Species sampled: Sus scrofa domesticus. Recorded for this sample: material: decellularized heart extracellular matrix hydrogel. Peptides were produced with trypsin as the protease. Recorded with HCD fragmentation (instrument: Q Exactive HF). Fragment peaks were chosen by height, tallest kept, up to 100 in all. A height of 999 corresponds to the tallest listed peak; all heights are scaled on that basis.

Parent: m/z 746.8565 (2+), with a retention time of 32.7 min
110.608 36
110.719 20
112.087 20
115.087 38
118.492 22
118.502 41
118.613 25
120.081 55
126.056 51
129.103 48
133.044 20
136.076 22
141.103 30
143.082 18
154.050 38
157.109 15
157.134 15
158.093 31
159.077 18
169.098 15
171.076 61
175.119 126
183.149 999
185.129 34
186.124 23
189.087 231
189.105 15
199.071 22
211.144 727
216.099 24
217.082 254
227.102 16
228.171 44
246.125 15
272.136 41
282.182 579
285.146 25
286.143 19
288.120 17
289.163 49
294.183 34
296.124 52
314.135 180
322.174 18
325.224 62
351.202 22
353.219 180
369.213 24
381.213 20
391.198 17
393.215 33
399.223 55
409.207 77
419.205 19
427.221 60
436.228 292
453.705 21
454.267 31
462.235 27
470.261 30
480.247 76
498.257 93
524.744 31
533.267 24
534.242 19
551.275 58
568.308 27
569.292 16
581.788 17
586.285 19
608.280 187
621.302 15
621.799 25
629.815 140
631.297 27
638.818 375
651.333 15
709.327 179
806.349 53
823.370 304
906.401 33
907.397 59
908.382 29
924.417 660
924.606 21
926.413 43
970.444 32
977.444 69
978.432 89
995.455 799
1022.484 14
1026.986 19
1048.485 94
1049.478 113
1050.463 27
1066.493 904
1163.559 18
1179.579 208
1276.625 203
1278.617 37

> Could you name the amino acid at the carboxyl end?
Arginine, R.

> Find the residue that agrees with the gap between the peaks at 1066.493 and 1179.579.
Subtraction gives 113.086, which matches the residue mass of leucine or isoleucine (L/I) (113.084).

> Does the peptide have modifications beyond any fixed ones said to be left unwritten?
Modifications to report: none.

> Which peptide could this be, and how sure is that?
SEPLAATNTGDFNR
Reliability: 99%
Other candidates: none close

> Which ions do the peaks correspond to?
112.087 Imm-R-NH3
115.087 AA-CO internal
120.081 Imm-F
143.082 AA internal
157.109 y1-H2O+
157.134 LA-CO internal
158.093 y1-NH3+
159.077 TG internal
175.119 y1+
183.149 PL-CO internal
185.129 LA internal
189.087 a2+
199.071 b2-H2O+
211.144 PL internal
216.099 TN internal
217.082 b2+
227.102 EP internal
272.136 y2-NH3+
282.182 PLA internal
286.143 a3+
289.163 y2+
296.124 b3-H2O+
314.135 b3+
353.219 PLAA internal
399.223 a4+
409.207 b4-H2O+
419.205 y3-NH3+
427.221 b4+
436.228 y3+
453.705 y8-H2O++
454.267 PLAAT internal
470.261 a5+
480.247 b5-H2O+
498.257 b5+
524.744 y10-H2O++
568.308 PLAATN internal
569.292 b6+
608.280 y5+
629.815 y12-H2O++
638.818 y12++
709.327 y6+
806.349 y7-NH3+
823.370 y7+
906.401 y8-H2O+
907.397 y8-NH3+
924.417 y8+
977.444 y9-H2O+
978.432 y9-NH3+
995.455 y9+
1048.485 y10-H2O+
1066.493 y10+
1179.579 y11+
1276.625 y12+

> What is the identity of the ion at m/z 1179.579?
m/z 1179.579 corresponds to y11+, i.e. the last 11 residues (LAATNTGDFNR), charge 1+.